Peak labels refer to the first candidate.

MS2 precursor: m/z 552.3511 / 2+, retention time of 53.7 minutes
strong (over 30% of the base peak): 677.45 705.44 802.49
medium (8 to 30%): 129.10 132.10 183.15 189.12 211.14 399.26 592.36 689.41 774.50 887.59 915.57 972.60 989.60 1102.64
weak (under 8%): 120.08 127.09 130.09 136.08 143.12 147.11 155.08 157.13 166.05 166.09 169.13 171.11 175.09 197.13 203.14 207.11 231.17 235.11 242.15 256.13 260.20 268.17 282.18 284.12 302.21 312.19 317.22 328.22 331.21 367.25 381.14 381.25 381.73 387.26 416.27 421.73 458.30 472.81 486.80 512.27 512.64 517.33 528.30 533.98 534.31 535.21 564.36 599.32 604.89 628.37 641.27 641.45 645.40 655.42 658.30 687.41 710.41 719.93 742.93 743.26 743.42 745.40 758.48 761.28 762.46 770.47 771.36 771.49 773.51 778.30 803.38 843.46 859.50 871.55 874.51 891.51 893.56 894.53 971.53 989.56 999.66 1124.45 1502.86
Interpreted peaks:
| m/z | ion |
|---|---|
| 132.10 | y1 |
| 171.11 | y2-H2O |
| 183.15 | a2 |
| 189.12 | y2 |
| 211.14 | b2 |
| 268.17 | int PLG |
| 302.21 | y3 |
| 367.25 | b3 |
| 381.25 | y4-H2O |
| 399.26 | y4 |
| 458.30 | b8 2+ |
| 486.80 | b9 2+ |
| 564.36 | a5 |
| 592.36 | b5 |
| 677.45 | a6 |
| 689.41 | int PRQPLP |
| 705.44 | b6 |
| 774.50 | a7 |
| 802.49 | b7 |
| 887.59 | a8 |
| 893.56 | y8 |
| 915.57 | b8 |
| 972.60 | b9 |
Likeliest peptide: LPRQPLPLGI (confident, 99%)
PTMs: none | Chemical formula: C52H90N14O12 | Calculated monoisotopic mass: 1102.6863 Da | Mass error: +1.3 ppm | Backbone bonds with an ion: 7 of 9 | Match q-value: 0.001 | Protein: Paralemmin-1 (PALM, O75781) | Neutral mass: 1102.688 Da

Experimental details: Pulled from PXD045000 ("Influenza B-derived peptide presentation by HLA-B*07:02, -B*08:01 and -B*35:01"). The sample analysed here came from Homo sapiens. Recorded for this sample: strain: C1R.B*07:02; material: B-lymphoblastoid cells; genotype: transfected with HLA-B*07:02; treatment: uninfected; extract: HLA class I peptides immunopurified with W6/32 antibody; fraction: pool 6. Peptides analyzed as is, no protease digest. The instrument was Q Exactive.